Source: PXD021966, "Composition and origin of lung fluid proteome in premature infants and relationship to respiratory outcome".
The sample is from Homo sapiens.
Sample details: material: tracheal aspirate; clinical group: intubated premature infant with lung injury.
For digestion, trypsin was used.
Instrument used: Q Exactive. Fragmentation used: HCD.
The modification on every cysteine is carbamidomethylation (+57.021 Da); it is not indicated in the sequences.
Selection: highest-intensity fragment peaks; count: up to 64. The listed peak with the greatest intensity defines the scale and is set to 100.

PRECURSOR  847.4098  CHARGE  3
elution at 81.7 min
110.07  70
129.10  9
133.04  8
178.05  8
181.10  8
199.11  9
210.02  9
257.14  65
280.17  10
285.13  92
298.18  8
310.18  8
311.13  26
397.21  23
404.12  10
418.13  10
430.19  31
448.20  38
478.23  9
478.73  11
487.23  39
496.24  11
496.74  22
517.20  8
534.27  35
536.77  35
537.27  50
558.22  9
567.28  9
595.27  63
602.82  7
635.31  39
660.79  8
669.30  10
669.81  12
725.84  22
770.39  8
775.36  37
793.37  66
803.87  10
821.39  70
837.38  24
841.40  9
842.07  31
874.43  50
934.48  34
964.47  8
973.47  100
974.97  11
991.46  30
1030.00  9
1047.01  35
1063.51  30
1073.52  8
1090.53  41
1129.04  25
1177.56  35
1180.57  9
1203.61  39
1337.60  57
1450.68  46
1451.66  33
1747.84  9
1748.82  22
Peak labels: [(310.18, "y2 +YK"), (397.21, "y3 +S"), (199.11, "y3++"), (534.27, "y4 +H"), (635.31, "y5 +T"), (821.39, "y6 +W"), (934.48, "y7 +I"), (1063.51, "y8 +E"), (1177.56, "y9 +N"), (1337.60, "y10 +C"), (669.30, "y10++"), (1450.68, "y11 +L"), (725.84, "y11++"), (775.36, "y12++ +V"), (1747.84, "y14 +PT"), (874.43, "y14++"), (973.47, "y16++ +PT"), (1047.01, "y17++ +F"), (285.13, "b2 +HF"), (448.20, "b3 +Y"), (595.27, "b4 +F"), (793.37, "b6 +PT"), (991.46, "b8 +PT"), (496.24, "b8++"), (1090.53, "b9 +V"), (1203.61, "b10 +L"), (803.87, "b13++ +CNE"), (129.10, "y1-H2O"), (660.79, "y10-NH3++"), (964.47, "y16-H2O++"), (430.19, "b3-H2O"), (487.23, "b8-H2O++"), (536.77, "b9-H2O++"), (257.14, "a2"), (841.40, "prec-H2O+++"), (280.17, "internal PTV-H2O"), (298.18, "internal PTV"), (404.12, "internal CNE"), (110.07, "imm(H)"), (133.04, "imm(C(cam))"), (669.81, "y10++ isotope")]
Assignment: HFYFPTPTVLCNEIWTHSYK
Assignment confidence: confident
Mods: only the fixed ones; Elemental formula: C121H166N28O31S; Calculated monoisotopic mass: 2539.1995 Da; Precursor error: +3.2 ppm; Explained intensity: 79%; Bond coverage: 15 of 19; From protein: Folate receptor alpha (FOLR1, P15328); Residues: 179-198; Species: Homo sapiens; Observed mass: 2539.208 Da; Specificity: one end was not made by the enzyme; Order taken from the database: H1-F2, P5-T6, P7-T8, Y19-K20